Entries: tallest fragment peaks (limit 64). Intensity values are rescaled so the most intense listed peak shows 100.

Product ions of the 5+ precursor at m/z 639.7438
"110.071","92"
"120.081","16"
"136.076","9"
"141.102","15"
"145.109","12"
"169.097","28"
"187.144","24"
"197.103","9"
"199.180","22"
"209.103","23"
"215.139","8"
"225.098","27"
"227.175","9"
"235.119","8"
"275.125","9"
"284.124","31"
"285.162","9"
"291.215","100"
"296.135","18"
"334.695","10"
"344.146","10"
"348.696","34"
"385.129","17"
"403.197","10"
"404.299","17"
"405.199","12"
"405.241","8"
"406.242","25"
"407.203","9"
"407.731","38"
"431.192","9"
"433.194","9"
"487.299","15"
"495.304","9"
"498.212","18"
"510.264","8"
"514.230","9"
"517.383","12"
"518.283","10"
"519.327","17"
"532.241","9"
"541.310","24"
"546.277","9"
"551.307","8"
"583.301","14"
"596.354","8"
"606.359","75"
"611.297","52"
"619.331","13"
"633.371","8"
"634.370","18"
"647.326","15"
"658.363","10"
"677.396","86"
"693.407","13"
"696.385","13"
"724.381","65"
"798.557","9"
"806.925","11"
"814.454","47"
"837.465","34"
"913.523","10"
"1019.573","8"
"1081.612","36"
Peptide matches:
- LLSHC[Carbamidomethyl]LLVTLASHHPADFTPAVHASLDK[iTRAQ4plex] [probable]
Theoretical neutral mass: 3193.6828 Da | Error: -0.1 ppm | Matched intensity: 78% | Bonds covered: 13 of 27 | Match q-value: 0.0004 | Neutral mass: 3193.683 Da | Residues whose order the peaks leave open: S3-C5, V8-H14, P15-T19, P20-A21
Ion assignments:
291.215  y1
406.242  y2
519.327  y3
606.359  y4
677.396  y5
814.454  y6
407.731  y6++
913.523  y7
1081.612  y9
541.310  y9++
806.925  y14++
227.175  b2
611.297  b5
724.381  b6
837.465  b7
1019.573  b9-H2O
199.180  a2
583.301  a5
696.385  a6
141.102  int. PA-CO
169.097  int. PA
187.144  int. TL-CO
197.103  int. SH-CO
209.103  int. HA
215.139  int. TL
225.098  int. SH
235.119  int. HP
275.125  int. HH
284.124  int. PAD
296.135  int. ASH
385.129  int. SHC[Carbamidomethyl]
431.192  int. PADF
433.194  int. ASHH
498.212  int. LSHC[Carbamidomethyl]
532.241  int. PADFT
110.071  imm(H)
120.081  imm(F)
145.109  cleaved tag

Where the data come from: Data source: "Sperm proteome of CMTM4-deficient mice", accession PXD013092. Sample source (organism): Mus musculus. Sample conditions: material: sperm; itraq mix: Cmtm4 knockout and wild type. Cleaved with trypsin. The mass spectrometer was Q Exactive.